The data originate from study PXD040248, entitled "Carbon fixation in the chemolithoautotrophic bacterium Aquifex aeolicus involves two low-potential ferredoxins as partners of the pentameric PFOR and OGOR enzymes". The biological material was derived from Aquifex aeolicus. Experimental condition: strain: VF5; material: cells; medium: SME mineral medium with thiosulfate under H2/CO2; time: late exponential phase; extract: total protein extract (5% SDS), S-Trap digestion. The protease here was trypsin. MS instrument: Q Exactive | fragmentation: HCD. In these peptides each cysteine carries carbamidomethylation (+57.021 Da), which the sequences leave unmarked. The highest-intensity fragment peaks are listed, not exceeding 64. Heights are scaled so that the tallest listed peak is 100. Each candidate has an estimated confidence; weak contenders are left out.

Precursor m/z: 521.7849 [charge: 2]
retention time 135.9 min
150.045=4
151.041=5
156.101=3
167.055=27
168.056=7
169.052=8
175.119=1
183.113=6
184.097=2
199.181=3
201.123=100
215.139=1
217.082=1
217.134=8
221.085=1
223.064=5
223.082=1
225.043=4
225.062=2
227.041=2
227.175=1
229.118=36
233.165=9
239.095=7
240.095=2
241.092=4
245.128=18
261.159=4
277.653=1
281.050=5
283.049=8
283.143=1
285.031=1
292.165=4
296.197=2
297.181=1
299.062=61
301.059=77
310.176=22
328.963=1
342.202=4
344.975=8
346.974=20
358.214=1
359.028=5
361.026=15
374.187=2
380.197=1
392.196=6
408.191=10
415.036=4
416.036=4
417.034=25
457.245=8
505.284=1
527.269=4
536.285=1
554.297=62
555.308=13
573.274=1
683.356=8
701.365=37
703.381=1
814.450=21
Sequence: DLIFPFYK
Posterior probability: 99%
Formula: C54H75N9O12
Bond coverage: 5 of 7
Source protein: M23ase beta-sheet core domain-containing protein (aq_1743, O67629)
Location: 158-165
Measured neutral mass: 1041.555 Da
Order not fixed by the main ion series: D1-L2, Y7-K8
Assigned peaks:
y2	310.176
y3	457.245
y4	554.297
y4^2	277.653
y5	701.365
y6	814.450
b2	229.118
b3	342.202
y2-H2O	292.165
y4-H2O	536.285
a2	201.123
int LI-CO	199.181
int FP-CO	217.134
int LI	227.175
int IF-CO	233.165
int FP	245.128
int IF	261.159
int IFP	358.214
int FPF	392.196
int PFY	408.191
int IFPF	505.284